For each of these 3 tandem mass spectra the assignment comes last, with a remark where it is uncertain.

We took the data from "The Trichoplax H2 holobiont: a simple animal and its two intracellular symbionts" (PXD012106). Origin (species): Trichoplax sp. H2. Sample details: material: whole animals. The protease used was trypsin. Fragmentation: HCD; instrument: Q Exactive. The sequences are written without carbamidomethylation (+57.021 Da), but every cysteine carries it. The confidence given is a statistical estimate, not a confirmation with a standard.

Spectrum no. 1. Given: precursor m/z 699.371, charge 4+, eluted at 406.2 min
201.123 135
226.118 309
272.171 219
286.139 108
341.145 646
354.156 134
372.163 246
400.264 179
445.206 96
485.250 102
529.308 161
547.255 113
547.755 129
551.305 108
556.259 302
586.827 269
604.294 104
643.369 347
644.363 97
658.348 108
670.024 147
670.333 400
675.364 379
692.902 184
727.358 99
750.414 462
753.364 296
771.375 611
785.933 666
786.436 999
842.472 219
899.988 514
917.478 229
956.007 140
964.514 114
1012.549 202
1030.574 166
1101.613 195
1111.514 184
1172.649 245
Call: FSHLGQTPQDIADVIAALMKEEKPR
Certainty: moderate, 75%
Alternative assignments: anything else (very low, 25%)
Peak identities: internal PQ at 226.118 | y2 at 272.171 | internal ADV at 286.139 | internal PQD at 341.145 | b3-H2O at 354.156 | b3 at 372.163 | y3 at 400.264 | b4 at 485.250 | y4 at 529.308 | b10-H2O(2+) at 547.255 | b10-NH3(2+) at 547.755 | y9(2+) at 551.305 | b10(2+) at 556.259 | y10(2+) at 586.827 | b11-NH3(2+) at 604.294 | y11(2+) at 643.369 | y5 at 658.348 | b6 at 670.333 | y18(3+) at 675.364 | y12(2+) at 692.902 | y13(2+) at 750.414 | b7-H2O at 753.364 | b7 at 771.375 | y14(2+) at 785.933 | y6 at 786.436 | y15(2+) at 842.472 | y16(2+) at 899.988 | y7 at 917.478 | y18(2+) at 1012.549 | y8 at 1030.574 | y9 at 1101.613 | b10 at 1111.514 | y10 at 1172.649

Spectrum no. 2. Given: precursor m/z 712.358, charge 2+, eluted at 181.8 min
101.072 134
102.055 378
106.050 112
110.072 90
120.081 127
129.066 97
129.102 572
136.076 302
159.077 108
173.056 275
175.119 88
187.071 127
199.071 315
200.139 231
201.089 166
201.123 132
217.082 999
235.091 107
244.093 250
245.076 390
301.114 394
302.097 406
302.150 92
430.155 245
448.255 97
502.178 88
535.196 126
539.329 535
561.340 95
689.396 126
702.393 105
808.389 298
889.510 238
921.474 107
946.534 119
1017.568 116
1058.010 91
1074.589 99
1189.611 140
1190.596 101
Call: KATFLQSLGAGDES
Certainty: moderate, 75%
Alternative assignments: anything else (very low, 25%)
Peak identities: imm. Q at 101.072 | imm. E at 102.055 | y1 at 106.050 | imm. F at 120.081 | b2 at 200.139 | y2-H2O at 217.082 | y2 at 235.091 | internal AGD at 244.093 | internal GAGD at 301.114 | internal GDE at 302.097 | b4 at 448.255 | y6 at 535.196 | b5 at 561.340 | b6 at 689.396 | b8 at 889.510 | b9 at 946.534 | b10 at 1017.568 | b11 at 1074.589 | b12 at 1189.611

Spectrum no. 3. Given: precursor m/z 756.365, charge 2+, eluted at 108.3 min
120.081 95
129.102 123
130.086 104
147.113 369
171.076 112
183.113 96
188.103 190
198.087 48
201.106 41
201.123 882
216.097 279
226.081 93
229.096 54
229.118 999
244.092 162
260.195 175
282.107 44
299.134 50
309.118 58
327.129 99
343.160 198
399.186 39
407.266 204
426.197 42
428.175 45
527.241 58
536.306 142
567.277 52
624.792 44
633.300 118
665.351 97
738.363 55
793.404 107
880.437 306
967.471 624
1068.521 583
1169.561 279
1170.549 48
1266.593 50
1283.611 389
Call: VENTTSSQEEFLK
Certainty: moderate, 75%
Alternative assignments: anything else (very low, 25%)
Peak identities: imm. F at 120.081 | y1-H2O at 129.102 | y1-NH3 at 130.086 | y1 at 147.113 | internal NT-CO at 188.103 | internal NT-H2O at 198.087 | a2 at 201.123 | internal NT at 216.097 | internal EN-H2O at 226.081 | b2 at 229.118 | internal EN at 244.092 | y2 at 260.195 | b3 at 343.160 | y3 at 407.266 | b4-H2O at 426.197 | b5-H2O at 527.241 | y4 at 536.306 | y11-H2O(2+) at 633.300 | y5 at 665.351 | y6 at 793.404 | y7 at 880.437 | y8 at 967.471 | y9 at 1068.521 | y10 at 1169.561 | y11-NH3 at 1266.593 | y11 at 1283.611